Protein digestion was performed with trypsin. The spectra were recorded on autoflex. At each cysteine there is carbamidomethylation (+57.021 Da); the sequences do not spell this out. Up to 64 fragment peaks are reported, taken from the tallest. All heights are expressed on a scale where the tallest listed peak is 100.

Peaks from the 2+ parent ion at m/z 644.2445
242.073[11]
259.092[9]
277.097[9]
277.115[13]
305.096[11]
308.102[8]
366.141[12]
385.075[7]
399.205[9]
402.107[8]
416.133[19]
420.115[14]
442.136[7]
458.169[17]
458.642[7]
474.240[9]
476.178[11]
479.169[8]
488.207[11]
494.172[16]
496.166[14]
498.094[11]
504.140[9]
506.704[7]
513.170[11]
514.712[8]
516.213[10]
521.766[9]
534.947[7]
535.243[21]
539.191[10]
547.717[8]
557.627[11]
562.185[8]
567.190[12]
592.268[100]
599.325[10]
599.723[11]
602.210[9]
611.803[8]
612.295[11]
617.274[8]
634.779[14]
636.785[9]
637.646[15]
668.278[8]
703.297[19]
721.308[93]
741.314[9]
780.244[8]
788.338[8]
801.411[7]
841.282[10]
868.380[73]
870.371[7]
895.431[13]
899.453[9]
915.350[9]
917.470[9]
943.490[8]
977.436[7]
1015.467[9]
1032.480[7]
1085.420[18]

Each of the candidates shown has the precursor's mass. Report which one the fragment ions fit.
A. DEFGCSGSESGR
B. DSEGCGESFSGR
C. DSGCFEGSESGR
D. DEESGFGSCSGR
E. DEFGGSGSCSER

C, namely DSGCFEGSESGR. b and y ion matches: 2 for A, 1 for B, 8 for C, 0 for D and 0 for E.

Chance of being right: 0.99
Fragment matches:
- 242.073: b3-H2O
- 277.115: internal FE
- 402.107: b4-H2O
- 420.115: b4
- 494.172: internal GCFE
- 514.712: y9^2+
- 535.243: y5
- 539.191: a5
- 567.190: b5
- 592.268: y6
- 703.297: y7-H2O
- 721.308: y7
- 868.380: y8
- 1085.420: y10